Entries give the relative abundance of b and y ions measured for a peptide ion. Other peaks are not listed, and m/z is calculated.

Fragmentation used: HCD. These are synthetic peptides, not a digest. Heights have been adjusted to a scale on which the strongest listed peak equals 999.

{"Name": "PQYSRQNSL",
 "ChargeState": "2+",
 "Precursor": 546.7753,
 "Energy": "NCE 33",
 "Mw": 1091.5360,
 "peakList": [[132.102,30,"y1"],[219.134,50,"y2"],[226.119,430,"b2"],[380.690,30,"b6 2+"],[389.182,40,"b3"],[437.712,80,"b7 2+"],[481.228,80,"b8 2+"],[498.249,10,"y8 2+"],[617.337,20,"y5"],[632.315,20,"b5"],[704.369,230,"y6"],[867.432,999,"y7"],[874.417,40,"b7"],[961.449,40,"b8"],[995.490,509,"y8"]]}

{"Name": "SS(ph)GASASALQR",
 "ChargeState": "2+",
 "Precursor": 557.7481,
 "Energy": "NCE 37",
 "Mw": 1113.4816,
 "peakList": [[175.119,230,"y1"],[255.038,30,"b2"],[303.178,100,"y2"],[312.059,30,"b3"],[416.262,130,"y3"],[487.299,260,"y4"],[574.331,889,"y5"],[645.368,629,"y6"],[732.400,999,"y7"],[803.437,240,"y8"],[860.458,120,"y9"]]}

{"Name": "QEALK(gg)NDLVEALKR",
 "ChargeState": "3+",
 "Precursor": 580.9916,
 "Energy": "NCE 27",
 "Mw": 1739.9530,
 "peakList": [[175.119,160,"y1"],[244.171,40,"y4 2+"],[258.108,120,"b2"],[303.214,70,"y2"],[308.692,110,"y5 2+"],[329.146,80,"b3"],[358.227,190,"y6 2+"],[414.769,150,"y7 2+"],[416.298,100,"y3"],[442.230,50,"b4"],[457.222,20,"b7 2+"],[472.282,60,"y8 2+"],[487.335,310,"y4"],[513.764,20,"b8 2+"],[529.304,330,"y9 2+"],[616.378,999,"y5"],[650.373,529,"y10 2+"],[706.915,230,"y11 2+"],[715.446,619,"y6"],[742.433,500,"y12 2+"],[806.954,80,"y13 2+"],[828.530,110,"y7"],[913.437,20,"b7"],[943.557,60,"y8"],[1026.521,20,"b8"],[1057.600,70,"y9"]]}

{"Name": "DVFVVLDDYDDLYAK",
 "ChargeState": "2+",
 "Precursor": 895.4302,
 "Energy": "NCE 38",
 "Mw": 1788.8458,
 "peakList": [[147.113,120,"y1"],[215.103,809,"b2"],[218.150,180,"y2"],[362.171,999,"b3"],[381.213,270,"y3"],[461.239,280,"b4"],[494.297,140,"y4"],[560.308,20,"b5"],[609.324,90,"y5"],[724.351,60,"y6"],[887.415,60,"y7"],[1002.441,50,"y8"],[1117.468,80,"y9"],[1230.552,80,"y10"],[1329.621,50,"y11"],[1428.689,20,"y12"]]}

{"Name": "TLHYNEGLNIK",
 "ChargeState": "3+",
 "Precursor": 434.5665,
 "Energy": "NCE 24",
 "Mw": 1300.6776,
 "peakList": [[147.113,190,"y1"],[187.624,10,"y3 2+"],[215.139,40,"b2"],[244.166,50,"y4 2+"],[260.197,160,"y2"],[272.676,50,"y5 2+"],[315.156,110,"b5 2+"],[352.198,200,"b3"],[374.240,549,"y3"],[379.677,160,"b6 2+"],[408.188,60,"b7 2+"],[487.324,390,"y4"],[515.261,110,"b4"],[544.280,270,"y9 2+"],[544.345,999,"y5"],[600.822,200,"y10 2+"],[629.304,290,"b5"],[673.388,170,"y6"],[758.347,30,"b6"],[787.431,40,"y7"],[815.368,90,"b7"],[928.452,10,"b8"],[950.494,50,"y8"],[1042.495,20,"b9"]]}

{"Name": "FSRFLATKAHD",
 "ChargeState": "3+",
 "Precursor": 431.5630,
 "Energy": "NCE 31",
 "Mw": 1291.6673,
 "peakList": [[134.045,140,"y1"],[235.622,40,"y4 2+"],[269.642,60,"b4 2+"],[271.104,679,"y2"],[286.145,220,"y5 2+"],[321.664,110,"y6 2+"],[326.184,80,"b5 2+"],[342.141,450,"y3"],[391.209,230,"b3"],[470.236,360,"y4"],[529.791,80,"y9 2+"],[538.277,310,"b4"],[571.283,579,"y5"],[573.307,999,"y10 2+"],[580.322,130,"b10 2+"],[642.321,470,"y6"],[651.361,450,"b5"],[722.398,280,"b6"],[755.405,30,"y7"],[823.446,50,"b7"]]}

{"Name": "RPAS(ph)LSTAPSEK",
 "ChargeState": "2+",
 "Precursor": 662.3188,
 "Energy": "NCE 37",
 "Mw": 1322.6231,
 "peakList": [[147.113,490,"y1"],[254.161,260,"b2"],[276.155,210,"y2"],[363.187,210,"y3"],[460.240,999,"y4"],[531.277,90,"y5"],[632.325,100,"y6"],[864.398,60,"b8"]]}

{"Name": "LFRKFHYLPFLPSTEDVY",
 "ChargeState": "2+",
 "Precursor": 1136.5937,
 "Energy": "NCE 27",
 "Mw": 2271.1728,
 "peakList": [[417.261,30,"b3"],[545.356,40,"b4"],[675.380,30,"b10 2+"],[692.424,70,"b5"],[731.922,190,"b11 2+"],[780.448,50,"b12 2+"],[810.352,659,"y7"],[823.964,50,"b13 2+"],[829.483,120,"b6"],[874.488,70,"b14 2+"],[923.436,110,"y8"],[939.009,160,"b15 2+"],[992.547,180,"b7"],[996.523,999,"b16 2+"],[1006.517,20,"y16 2+"],[1046.057,849,"b17 2+"],[1080.052,20,"y17 2+"],[1105.630,859,"b8"],[1167.557,410,"y10"],[1202.683,30,"b9"],[1280.641,80,"y11"],[1349.752,100,"b10"],[1462.836,500,"b11"],[1580.763,20,"y13"]]}

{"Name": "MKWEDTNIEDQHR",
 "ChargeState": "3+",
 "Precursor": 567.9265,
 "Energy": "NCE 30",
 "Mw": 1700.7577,
 "peakList": [[156.593,20,"y2 2+"],[175.119,210,"y1"],[220.622,30,"y3 2+"],[260.143,230,"b2"],[278.135,50,"y4 2+"],[288.136,70,"b4 2+"],[312.178,120,"y2"],[342.657,60,"y5 2+"],[399.199,120,"y6 2+"],[440.236,270,"y3"],[446.222,90,"b3"],[453.195,40,"b7 2+"],[456.220,50,"y7 2+"],[506.744,90,"y8 2+"],[555.263,559,"y4"],[564.257,130,"y9 2+"],[575.265,40,"b4"],[628.779,230,"y10 2+"],[684.306,999,"y5"],[690.292,90,"b5"],[721.818,669,"y11 2+"],[785.866,160,"y12 2+"],[791.339,40,"b6"],[797.390,270,"y6"],[905.382,280,"b7"],[911.433,150,"y7"],[1012.481,90,"y8"],[1018.466,20,"b8"],[1127.508,190,"y9"],[1256.550,60,"y10"]]}